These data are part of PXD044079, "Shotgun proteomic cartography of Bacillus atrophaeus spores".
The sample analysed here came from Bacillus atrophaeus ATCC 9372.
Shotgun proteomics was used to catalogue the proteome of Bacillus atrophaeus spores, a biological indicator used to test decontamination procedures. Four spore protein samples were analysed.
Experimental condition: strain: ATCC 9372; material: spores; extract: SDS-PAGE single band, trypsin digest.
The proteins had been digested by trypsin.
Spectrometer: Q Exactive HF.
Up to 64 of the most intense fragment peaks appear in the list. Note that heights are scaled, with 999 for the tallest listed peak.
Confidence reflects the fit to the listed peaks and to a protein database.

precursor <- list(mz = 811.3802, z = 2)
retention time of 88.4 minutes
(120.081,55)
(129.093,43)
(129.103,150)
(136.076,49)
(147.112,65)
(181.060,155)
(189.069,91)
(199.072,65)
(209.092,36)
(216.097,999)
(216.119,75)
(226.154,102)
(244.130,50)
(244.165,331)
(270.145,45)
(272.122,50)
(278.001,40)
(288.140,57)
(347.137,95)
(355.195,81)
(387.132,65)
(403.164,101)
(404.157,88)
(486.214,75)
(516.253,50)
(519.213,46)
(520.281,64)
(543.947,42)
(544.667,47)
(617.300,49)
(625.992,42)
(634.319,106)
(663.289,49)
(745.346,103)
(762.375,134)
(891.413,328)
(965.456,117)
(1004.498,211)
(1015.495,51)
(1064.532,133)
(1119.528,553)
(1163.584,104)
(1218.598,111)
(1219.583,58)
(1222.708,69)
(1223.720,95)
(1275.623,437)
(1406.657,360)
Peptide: SQMGVDIEQNFEPK
Assignment confidence: confident
Mods: none | Calculated monoisotopic mass: 1620.7454 Da | Mass error: +0.3 ppm | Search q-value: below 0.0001 | Neutral mass: 1620.746 Da | Residues the ladder does not order: S1-Q2, F11-E12
Annotation: 120.081 (Imm-F) | 129.103 (y_1-H2O) | 147.112 (y_1) | 189.069 (int. MG) | 199.072 (b_2-NH3) | 216.097 (b_2) | 226.154 (y_2-H2O) | 244.165 (y_2) | 272.122 (int. GVD) | 347.137 (b_3) | 355.195 (y_3-H2O) | 387.132 (b_4-NH3) | 403.164 (int. MGVD) | 404.157 (b_4) | 486.214 (int. DIEQ) | 520.281 (y_4) | 634.319 (y_5) | 745.346 (y_6-NH3) | 762.375 (y_6) | 891.413 (y_7) | 1004.498 (y_8) | 1119.528 (y_9) | 1218.598 (y_10) | 1275.623 (y_11) | 1406.657 (y_12)